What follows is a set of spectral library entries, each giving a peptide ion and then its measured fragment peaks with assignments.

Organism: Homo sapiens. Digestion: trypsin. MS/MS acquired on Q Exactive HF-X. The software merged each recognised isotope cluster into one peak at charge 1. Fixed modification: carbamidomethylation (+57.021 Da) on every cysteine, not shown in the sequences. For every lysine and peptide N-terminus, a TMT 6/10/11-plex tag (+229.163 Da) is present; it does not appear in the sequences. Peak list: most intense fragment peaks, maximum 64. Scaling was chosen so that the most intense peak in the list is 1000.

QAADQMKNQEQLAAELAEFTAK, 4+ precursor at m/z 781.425
mz 101.071 height 57 ann imm(Q) | mz 102.055 height 91 ann imm(E) | mz 104.053 height 40 ann imm(M) | mz 110.071 height 48 | mz 120.081 height 244 ann imm(F)
mz 143.082 height 57 ann int. AA | mz 157.134 height 41 ann int. LA-CO | mz 159.092 height 29 | mz 173.092 height 52 ann int. TA | mz 173.150 height 30
mz 175.119 height 38 | mz 185.129 height 81 ann int. LA | mz 201.087 height 186 ann int. AE | mz 215.140 height 31 ann int. EL-CO | mz 221.129 height 29 ann int. FT-CO
mz 230.171 height 407 ann tag ion | mz 231.113 height 48 ann int. FT-H2O | mz 240.098 height 30 ann int. QE-H2O | mz 243.135 height 29 ann int. EL | mz 249.124 height 64 ann int. FT
mz 258.108 height 71 ann int. QE | mz 272.125 height 46 ann int. AAE | mz 314.172 height 57 ann int. AEL | mz 358.230 height 91 ann b1 | mz 376.277 height 547 ann y1
mz 377.240 height 31 | mz 425.263 height 53 | mz 429.267 height 70 ann b2 | mz 447.314 height 583 ann y2 | mz 500.304 height 93 ann b3
mz 548.362 height 525 ann y3 | mz 677.421 height 59 ann y4-H2O | mz 695.430 height 348 ann y4 | mz 743.391 height 144 ann b5 | mz 806.464 height 61 ann y5-H2O
mz 824.474 height 192 ann y5 | mz 874.428 height 42 ann b6 | mz 877.499 height 34 ann y6-H2O | mz 895.511 height 138 ann y6 | mz 1137.635 height 28 ann y8
mz 1203.693 height 38 ann a7 | mz 1214.665 height 41 ann b7-NH3 | mz 1231.691 height 462 ann b7 | mz 1345.733 height 233 ann b8 | mz 1445.798 height 52 ann a9
mz 1473.792 height 419 ann b9 | mz 1574.839 height 75 ann a10 | mz 1585.811 height 106 ann b10-NH3 | mz 1602.835 height 725 ann b10 | mz 1619.861 height 66
mz 1702.899 height 132 ann a11 | mz 1713.869 height 180 ann b11-NH3 | mz 1730.895 height 1000 ann b11 | mz 1799.979 height 29 | mz 1815.985 height 82 ann a12
mz 1826.956 height 109 ann b12-NH3 | mz 1843.979 height 890 ann b12 | mz 1897.994 height 54 ann b13-NH3 | mz 1915.016 height 430 ann b13 | mz 1986.054 height 292 ann b14
mz 2087.100 height 58 ann a15 | mz 2098.073 height 51 ann b15-NH3 | mz 2115.096 height 483 ann b15 | mz 2228.179 height 41 ann b16
Confidence in the match: high

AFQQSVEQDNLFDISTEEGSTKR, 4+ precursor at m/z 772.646
mz 101.071 height 278 ann imm(Q) | mz 102.055 height 146 ann imm(E) | mz 110.072 height 269 | mz 120.081 height 340 ann imm(F) | mz 136.076 height 186
mz 159.113 height 139 ann int. SV-CO | mz 173.150 height 69 | mz 175.120 height 355 ann y1 | mz 187.108 height 81 ann int. SV | mz 198.088 height 163
mz 200.140 height 129 ann int. NL-CO | mz 201.124 height 165 ann int. IS | mz 212.104 height 99 | mz 227.067 height 87 | mz 228.135 height 93 ann int. NL
mz 229.119 height 113 ann int. VE | mz 230.078 height 215 ann int. DN | mz 230.171 height 912 ann tag ion | mz 240.099 height 395 ann int. EQ-H2O | mz 244.094 height 123 ann int. QD
mz 248.182 height 117 | mz 258.109 height 97 ann int. EQ | mz 263.103 height 128 ann int. FD | mz 273.213 height 106 ann a1 | mz 301.208 height 345 ann b1
mz 338.099 height 71 | mz 340.126 height 76 | mz 341.110 height 131 | mz 343.162 height 95 ann int. DNL | mz 355.126 height 144
mz 358.137 height 81 ann int. QDN | mz 376.188 height 101 ann int. LFD | mz 376.277 height 136 | mz 420.282 height 94 ann a2 | mz 448.277 height 674 ann b2
mz 465.304 height 221 | mz 473.330 height 75 | mz 548.342 height 203 ann a3 | mz 576.336 height 998 ann b3 | mz 593.362 height 218
mz 659.358 height 70 | mz 676.400 height 111 ann a4 | mz 704.396 height 659 ann b4 | mz 756.390 height 228 | mz 763.431 height 109 ann a5
mz 777.480 height 367 ann y5 | mz 791.427 height 766 ann b5 | mz 844.490 height 82 | mz 862.503 height 117 ann a6 | mz 872.484 height 206 ann b6-H2O
mz 890.497 height 332 ann b6 | mz 906.523 height 247 ann y6 | mz 1019.539 height 263 ann b7 | mz 1136.615 height 233 ann y8 | mz 1179.606 height 80
mz 1206.621 height 89 ann y9-NH3 | mz 1223.646 height 672 ann y9 | mz 1336.731 height 898 ann y10 | mz 1442.707 height 71 | mz 1451.758 height 642 ann y11
mz 1598.828 height 1000 ann y12 | mz 1711.912 height 194 ann y13 | mz 1825.954 height 199 ann y14 | mz 1940.982 height 138 ann y15
Confidence in the match: high

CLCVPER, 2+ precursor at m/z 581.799
mz 102.055 height 61 ann imm(E) | mz 110.071 height 841 | mz 112.087 height 71 ann imm(R-NH3) | mz 115.087 height 39 | mz 116.071 height 57
mz 120.081 height 108 | mz 133.043 height 82 ann imm(C(cam)) | mz 136.076 height 93 | mz 155.126 height 41 | mz 156.124 height 43
mz 158.093 height 96 ann y1-NH3 | mz 158.136 height 32 | mz 173.150 height 94 | mz 175.119 height 571 ann y1 | mz 175.157 height 36
mz 176.160 height 58 | mz 186.153 height 66 | mz 188.160 height 79 | mz 197.129 height 35 | mz 199.108 height 51
mz 214.234 height 49 | mz 226.119 height 30 | mz 227.103 height 87 | mz 230.171 height 1000 ann tag ion | mz 248.181 height 49
mz 303.178 height 49 | mz 315.260 height 30 | mz 317.203 height 47 | mz 343.255 height 56 | mz 361.220 height 31
mz 362.207 height 77 ann a1 | mz 376.277 height 220 | mz 384.189 height 185 ann y3-NH3 | mz 386.261 height 30 | mz 388.240 height 67
mz 390.202 height 155 ann b1 | mz 401.215 height 91 ann y3 | mz 447.314 height 144 | mz 457.298 height 74 | mz 474.305 height 39
mz 487.309 height 78 | mz 489.360 height 35 | mz 503.286 height 103 ann b2 | mz 572.307 height 64 | mz 576.373 height 31
mz 635.322 height 72 ann a3 | mz 663.317 height 262 ann b3 | mz 716.422 height 37 | mz 734.391 height 58 ann a4 | mz 762.386 height 124 ann b4
mz 773.400 height 55 ann y6 | mz 790.354 height 35 | mz 933.431 height 37 | mz 977.553 height 36 | mz 1004.465 height 155
mz 1005.597 height 105 | mz 1007.474 height 318 | mz 1077.591 height 89 | mz 1106.594 height 123 | mz 1149.636 height 31
mz 1162.728 height 231 | mz 1162.792 height 49 | mz 1177.635 height 79 | mz 1419.761 height 32
Confidence in the match: fairly high

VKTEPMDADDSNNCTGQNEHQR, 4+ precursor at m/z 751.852
mz 101.071 height 26 ann imm(Q) | mz 110.072 height 85 ann imm(H) | mz 132.077 height 33 | mz 133.043 height 105 ann imm(C(cam)) | mz 159.077 height 27 ann int. TG
mz 175.120 height 165 ann y1 | mz 184.072 height 33 ann int. SN-H2O | mz 187.072 height 36 ann int. DA | mz 202.083 height 31 ann int. SN | mz 212.067 height 23
mz 220.623 height 25 ann y3(2+) | mz 230.171 height 135 ann tag ion | mz 266.126 height 26 ann int. HQ | mz 275.081 height 23 ann int. NC | mz 286.152 height 42 ann y2-NH3
mz 299.100 height 28 | mz 301.245 height 38 ann a1 | mz 302.099 height 41 ann int. DAD | mz 303.179 height 192 ann y2 | mz 329.240 height 51 ann b1
mz 344.128 height 59 ann int. PMD | mz 423.211 height 34 ann y3-NH3 | mz 440.238 height 199 ann y3 | mz 530.193 height 30 ann int. PMDAD | mz 569.281 height 85 ann y4
mz 666.297 height 35 ann y5-NH3 | mz 683.324 height 187 ann y5 | mz 686.499 height 70 ann b2 | mz 694.292 height 27 | mz 759.551 height 25 ann a3
mz 787.546 height 49 ann b3 | mz 794.354 height 63 ann y6-NH3 | mz 811.382 height 51 ann y6 | mz 851.378 height 77 ann y7-NH3 | mz 868.405 height 382 ann y7
mz 888.594 height 152 ann a4 | mz 916.590 height 712 ann b4 | mz 952.430 height 38 ann y8-NH3 | mz 969.453 height 231 ann y8 | mz 1013.643 height 121 ann b5
mz 1020.464 height 36 | mz 1102.585 height 35 | mz 1112.462 height 38 ann y9-NH3 | mz 1116.688 height 86 ann a6 | mz 1129.483 height 112 ann y9
mz 1144.683 height 284 ann b6 | mz 1153.631 height 39 | mz 1161.710 height 25 | mz 1241.701 height 26 ann b7-H2O | mz 1243.527 height 51 ann y10
mz 1259.710 height 1000 ann b7 | mz 1330.748 height 212 ann b8 | mz 1445.776 height 426 ann b9 | mz 1543.798 height 57 | mz 1560.803 height 666 ann b10
mz 1619.842 height 36 ann a11 | mz 1629.824 height 127 ann b11-H2O | mz 1647.836 height 215 ann b11 | mz 1664.863 height 25 | mz 1733.885 height 22
mz 1744.866 height 51 ann b12-NH3 | mz 1762.881 height 182 | mz 1858.902 height 54 ann b13-NH3 | mz 1876.922 height 82
Confidence in the match: high

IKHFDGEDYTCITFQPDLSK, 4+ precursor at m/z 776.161
mz 101.071 height 73 ann imm(Q) | mz 110.071 height 105 ann imm(H) | mz 120.081 height 468 ann imm(F) | mz 133.043 height 161 ann imm(C(cam)) | mz 136.076 height 171 ann imm(Y)
mz 155.126 height 28 | mz 159.092 height 40 | mz 165.103 height 47 | mz 173.150 height 38 | mz 175.119 height 37
mz 176.160 height 26 | mz 185.093 height 68 ann int. PD-CO | mz 201.124 height 38 ann int. LS | mz 213.088 height 160 ann int. PD | mz 215.140 height 33 ann int. IT
mz 221.129 height 156 ann int. TF-CO | mz 230.171 height 424 ann tag ion | mz 246.128 height 59 ann int. CI-CO | mz 248.181 height 56 | mz 249.124 height 52 ann int. TF
mz 262.086 height 33 ann int. TC | mz 274.122 height 28 ann int. CI | mz 276.135 height 65 ann int. FQ | mz 315.260 height 29 ann a1 | mz 326.172 height 27 ann int. PDL
mz 343.255 height 59 ann b1 | mz 357.160 height 78 | mz 376.277 height 283 ann y1 | mz 447.314 height 33 | mz 463.309 height 336 ann y2
mz 489.361 height 43 | mz 576.393 height 293 ann y3 | mz 657.452 height 104 | mz 691.421 height 139 ann y4 | mz 700.513 height 47 ann b2
mz 770.464 height 30 ann y5-H2O | mz 788.474 height 764 ann y5 | mz 837.573 height 89 ann b3 | mz 898.522 height 77 ann y6-H2O | mz 984.642 height 50 ann b4
mz 1099.670 height 410 ann b5 | mz 1257.739 height 48 ann a7 | mz 1285.735 height 137 ann b7 | mz 1382.749 height 39 ann b8-H2O | mz 1400.761 height 1000 ann b8
mz 1535.831 height 152 ann a9 | mz 1563.826 height 272 ann b9 | mz 1620.847 height 81 | mz 1636.879 height 68 ann a10 | mz 1646.863 height 497 ann b10-H2O
mz 1664.875 height 256 ann b10 | mz 1689.865 height 47 | mz 1715.883 height 111 | mz 1733.894 height 248 | mz 1779.890 height 57
mz 1797.905 height 112 | mz 1807.894 height 48 ann b11-NH3 | mz 1825.907 height 196 | mz 1937.990 height 28 ann b12 | mz 1996.025 height 26
mz 2022.029 height 149 | mz 2040.041 height 35 | mz 2222.223 height 66 | mz 3102.020 height 147
Confidence in the match: high